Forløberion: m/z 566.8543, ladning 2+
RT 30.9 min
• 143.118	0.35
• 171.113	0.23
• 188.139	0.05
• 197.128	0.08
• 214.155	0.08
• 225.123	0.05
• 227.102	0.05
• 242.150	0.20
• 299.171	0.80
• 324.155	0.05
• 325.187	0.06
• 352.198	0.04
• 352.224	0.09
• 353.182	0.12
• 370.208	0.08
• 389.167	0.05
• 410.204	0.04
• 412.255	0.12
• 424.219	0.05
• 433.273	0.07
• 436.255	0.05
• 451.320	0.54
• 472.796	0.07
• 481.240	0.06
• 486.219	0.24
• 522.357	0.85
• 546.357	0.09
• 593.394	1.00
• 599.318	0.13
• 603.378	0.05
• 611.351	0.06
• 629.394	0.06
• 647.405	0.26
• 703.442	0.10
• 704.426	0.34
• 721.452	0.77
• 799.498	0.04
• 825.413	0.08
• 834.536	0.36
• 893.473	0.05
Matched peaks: y1 +K(+304.21) (451.320) | y2 +A (522.357) | y3 +A (593.394) | y4 +Q (721.452) | y5 +I (834.536) | b2 +GL (171.113) | b3 +Q (299.171) | b4 +I (412.255) | b6 +QA (611.351) | y4-H2O (703.442) | y4-NH3 (704.426) | a2 (143.118) | internal-LQ-CO (214.155) | internal-LQ (242.150) | internal-QIQ (370.208)
Candidate peptides: {"GLQIQAAK(+304.21)": 0.99}
Modifications: a TMTpro tag on K8
Chemical formula: C44[13C]7H90N12[15N]2O14
Monoisotopic mass: 1131.6936 Da
Cleavages seen: 6 of 7
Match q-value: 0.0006
Protein: Actin-related protein 10 (Actr10, Q9QZB7)
Organism: Mus musculus
Neutral mass: 1131.694 Da
Order not shown by the fragments: G1-L2

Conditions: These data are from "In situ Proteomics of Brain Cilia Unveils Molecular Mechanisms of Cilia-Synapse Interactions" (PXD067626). The sample under study is from Mus musculus. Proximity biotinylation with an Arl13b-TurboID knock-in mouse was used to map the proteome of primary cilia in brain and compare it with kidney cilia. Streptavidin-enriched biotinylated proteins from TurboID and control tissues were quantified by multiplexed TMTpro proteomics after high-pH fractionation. Conditions of this sample: extract: streptavidin-enriched biotinylated proteins; fraction: fraction 3. Proteins were subjected to digestion with trypsin. Method used for fragmentation: HCD.